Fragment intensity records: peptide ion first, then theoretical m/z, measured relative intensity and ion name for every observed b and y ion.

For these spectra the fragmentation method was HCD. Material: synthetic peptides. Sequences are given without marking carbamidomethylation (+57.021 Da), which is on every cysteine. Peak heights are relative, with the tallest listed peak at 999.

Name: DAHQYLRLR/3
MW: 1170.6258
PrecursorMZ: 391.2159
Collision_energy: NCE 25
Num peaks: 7
175.1190 115 y1
187.0713 77 b2
324.1302 115 b3
360.7294 154 y5^2+
424.7587 807 y6^2+
493.2881 999 y7^2+
528.8067 77 y8^2+

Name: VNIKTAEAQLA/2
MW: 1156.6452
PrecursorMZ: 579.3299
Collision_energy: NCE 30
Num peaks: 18
203.1390 809 y2
214.1186 539 b2
327.2027 160 b3
331.1976 40 y3
378.7162 70 b7^2+
414.2347 350 b8^2+
455.2976 40 b4
478.2640 370 b9^2+
534.8060 100 b10^2+
556.3453 40 b5
627.3824 90 b6
703.3621 30 y7
756.4250 330 b7
827.4622 420 b8
831.4570 50 y8
944.5411 70 y9
955.5208 999 b9
1058.5841 30 y10

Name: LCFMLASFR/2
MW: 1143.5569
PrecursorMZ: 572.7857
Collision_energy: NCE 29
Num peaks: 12
175.1190 30 y1
274.1220 370 b2
322.1874 10 y2
409.2194 90 y3
421.1904 110 b3
480.2565 230 y4
516.2437 50 y8^2+
552.2309 30 b4
593.3406 260 y5
724.3810 370 y6
871.4495 999 y7
1031.4801 130 y8

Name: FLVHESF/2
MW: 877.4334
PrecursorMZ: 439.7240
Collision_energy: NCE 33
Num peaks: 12
166.0863 869 y1
249.1472 20 b4^2+
253.1183 240 y2
261.1598 360 b2
313.6685 50 b5^2+
360.2282 10 b3
497.2871 170 b4
519.2198 999 y4
618.2882 699 y5
626.3297 170 b5
713.3617 150 b6
731.3723 310 y6

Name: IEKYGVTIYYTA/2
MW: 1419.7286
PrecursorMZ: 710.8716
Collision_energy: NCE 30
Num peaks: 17
191.1026 999 y2
243.1339 190 b2
354.1660 170 y3
371.2289 120 b3
396.2185 20 b7^2+
452.7606 80 b8^2+
517.2293 30 y4
534.2922 270 b4
591.3137 30 b5
666.3477 60 b11^2+
690.3821 240 b6
791.4298 210 b7
904.5139 390 b8
1067.5771 370 b9
1178.6093 80 y10
1230.6405 120 b10
1307.6519 30 y11

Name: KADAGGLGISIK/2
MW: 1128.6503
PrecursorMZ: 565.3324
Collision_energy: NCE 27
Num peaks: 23
147.1128 842 y1
200.1394 552 b2
260.1969 342 y2
315.1663 605 b3
347.2289 631 y3
386.2034 237 b4
392.2216 53 b9^2+
435.7376 184 b10^2+
443.2249 79 b5
460.3130 79 y4
500.2463 53 b6
517.3344 237 y5
613.3304 131 b7
630.4185 53 y6
670.3519 79 b8
687.4399 105 y7
744.4614 447 y8
783.4359 210 b9
815.4985 421 y9
870.4680 263 b10
930.5255 842 y10
983.5520 289 b11
1001.5626 999 y11

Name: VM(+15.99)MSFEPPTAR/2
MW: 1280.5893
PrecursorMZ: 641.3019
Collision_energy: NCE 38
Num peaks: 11
175.1190 100 y1
246.1561 20 y2
247.1111 270 b2
271.1583 20 y5^2+
378.1516 30 b3
444.2565 60 y4
541.3093 999 y5
670.3519 90 y6
817.4203 150 y7
904.4523 260 y8
1035.4928 340 y9

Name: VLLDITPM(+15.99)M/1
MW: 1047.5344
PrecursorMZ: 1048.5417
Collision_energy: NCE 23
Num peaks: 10
394.1465 999 y3
441.2708 30 b4
495.1942 250 y4
554.3548 40 b5
608.2783 30 y5
655.4025 230 b6
723.3052 20 y6
752.4553 10 b7
836.3892 30 y7
899.4907 30 b8

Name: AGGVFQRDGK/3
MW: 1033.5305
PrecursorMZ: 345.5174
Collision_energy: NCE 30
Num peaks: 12
129.0659 220 b2
147.1128 70 y1
186.0873 40 b3
204.1343 509 y2
319.1612 80 y3
375.6983 480 y6^2+
425.2325 70 y7^2+
453.7432 130 y8^2+
475.2623 140 y4
482.2540 210 y9^2+
603.3209 410 y5
750.3893 999 y6

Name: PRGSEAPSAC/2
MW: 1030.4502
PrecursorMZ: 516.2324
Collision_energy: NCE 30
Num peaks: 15
179.0485 999 y1
250.0856 390 y2
254.1611 20 b2
299.6508 30 b6^2+
337.1176 50 y3
348.1772 100 b7^2+
391.6932 110 b8^2+
427.2118 60 b9^2+
434.1704 360 y4
505.2075 40 y5
527.2573 140 b5
598.2944 649 b6
695.3471 30 b7
782.3792 240 b8
853.4163 629 b9

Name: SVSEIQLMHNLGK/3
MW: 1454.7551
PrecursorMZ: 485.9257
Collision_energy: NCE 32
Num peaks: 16
147.1128 30 y1
159.1128 999 y3^2+
187.1077 160 b2
204.1343 90 y2
317.2183 30 y3
431.2613 70 y4
470.7553 30 y8^2+
527.2973 100 y9^2+
568.3202 110 y5
591.8186 10 y10^2+
626.8214 20 b11^2+
635.3347 170 y11^2+
699.3607 130 y6
812.4447 130 y7
940.5033 70 y8
1053.5874 30 y9

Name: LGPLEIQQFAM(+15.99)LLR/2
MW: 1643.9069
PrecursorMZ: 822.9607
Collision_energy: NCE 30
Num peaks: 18
175.1190 270 y1
268.1656 310 b3
288.2030 130 y2
381.2496 50 b4
401.2871 110 y3
510.2922 360 b5
548.3225 130 y4
619.3596 200 y5
623.3763 160 b6
737.9080 709 y12^2+
751.4349 80 b7
766.4280 569 y6
879.4935 40 b8
894.4866 500 y7
1022.5452 999 y8
1135.6293 709 y9
1264.6719 509 y10
1377.7559 120 y11